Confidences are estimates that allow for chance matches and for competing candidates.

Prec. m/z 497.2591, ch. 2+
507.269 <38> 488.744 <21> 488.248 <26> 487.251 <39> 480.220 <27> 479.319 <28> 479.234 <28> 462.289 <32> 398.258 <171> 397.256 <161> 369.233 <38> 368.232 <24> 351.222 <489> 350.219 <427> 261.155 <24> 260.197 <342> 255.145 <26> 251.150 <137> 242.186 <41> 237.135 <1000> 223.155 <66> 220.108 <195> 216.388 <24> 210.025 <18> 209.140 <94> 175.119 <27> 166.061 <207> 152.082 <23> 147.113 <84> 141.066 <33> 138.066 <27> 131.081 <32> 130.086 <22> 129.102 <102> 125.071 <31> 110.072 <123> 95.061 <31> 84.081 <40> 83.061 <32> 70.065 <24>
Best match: HLQQPENK [high]
Mods: none
Molecular formula: C42H68N14O14
Precursor mass error: -0.3 ppm
Intensity explained: 17%
Bond coverage: 4 of 7
Protein match: Gasdermin-D (Gsdmd, Q9D8T2)
Protein positions: 139-146
Precursor neutral mass: 992.504 Da
Order not fixed by the main ion series: H1-L2, P5-E6
What each peak is: 70.065 (immonium P), 84.081 (immonium K-17), 110.072 (immonium H), 129.102 (y1-18), 130.086 (y1-17), 147.113 (y1), 223.155 (a2), 251.150 (b2), 261.155 (y2), 487.251 (y4), 488.744 (prec-17^2), 507.269 (b4)

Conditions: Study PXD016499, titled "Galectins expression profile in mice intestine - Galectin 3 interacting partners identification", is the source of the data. The material is from Mus musculus. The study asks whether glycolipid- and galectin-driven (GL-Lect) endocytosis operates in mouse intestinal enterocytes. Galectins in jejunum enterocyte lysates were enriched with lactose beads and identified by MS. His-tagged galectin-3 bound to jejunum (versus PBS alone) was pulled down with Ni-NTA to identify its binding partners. Recorded for this sample: strain: C57BL/6; material: jejunum enterocytes. Proteolytic enzyme: trypsin. Fragmentation technique: HCD.